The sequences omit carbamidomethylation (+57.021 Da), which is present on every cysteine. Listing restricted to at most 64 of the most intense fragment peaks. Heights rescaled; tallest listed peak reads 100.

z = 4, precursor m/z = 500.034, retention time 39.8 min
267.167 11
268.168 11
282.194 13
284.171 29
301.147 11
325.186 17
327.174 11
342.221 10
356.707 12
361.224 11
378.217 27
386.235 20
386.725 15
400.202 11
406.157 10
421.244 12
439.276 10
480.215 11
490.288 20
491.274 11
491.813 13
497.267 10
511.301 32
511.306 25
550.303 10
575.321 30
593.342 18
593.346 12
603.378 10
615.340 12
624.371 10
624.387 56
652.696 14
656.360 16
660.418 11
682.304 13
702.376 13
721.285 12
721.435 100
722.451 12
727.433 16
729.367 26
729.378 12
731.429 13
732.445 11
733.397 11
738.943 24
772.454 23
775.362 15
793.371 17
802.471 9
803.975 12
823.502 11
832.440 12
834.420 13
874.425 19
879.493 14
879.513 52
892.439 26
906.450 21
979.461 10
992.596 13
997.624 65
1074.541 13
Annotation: y2 at 284.17, y4 at 511.30, y5 at 624.39, y6 at 721.44, y6(2+) at 361.22, y8 at 879.51, y9 at 992.60, y14(2+) at 738.94, b7 at 793.37, b8 at 906.45, b7-H2O at 775.36, internal-PLN at 325.19
Ranking: {"IYDESGKLVLSAPLNIHK": 0.99}
Formula: C91H149N23O27
Calculated monoisotopic mass: 1996.0993 Da
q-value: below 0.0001
Source protein: T9SS C-terminal target domain-containing protein (D1632_17690, A0A3M7L7F5)
Position in protein: 227-244
Protein's organism: Chryseobacterium nematophagum
Observed mass: 1996.107 Da

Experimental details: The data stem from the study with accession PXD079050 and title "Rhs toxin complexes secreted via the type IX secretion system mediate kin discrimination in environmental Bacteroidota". The specimen is from Chryseobacterium nematophagum. Recorded for this sample: material: culture supernatant (secreted proteins); genotype: wild type; time: overnight culture; extract: TCA precipitation. Proteins were digested with trypsin. The peptides were measured on timsTOF HT.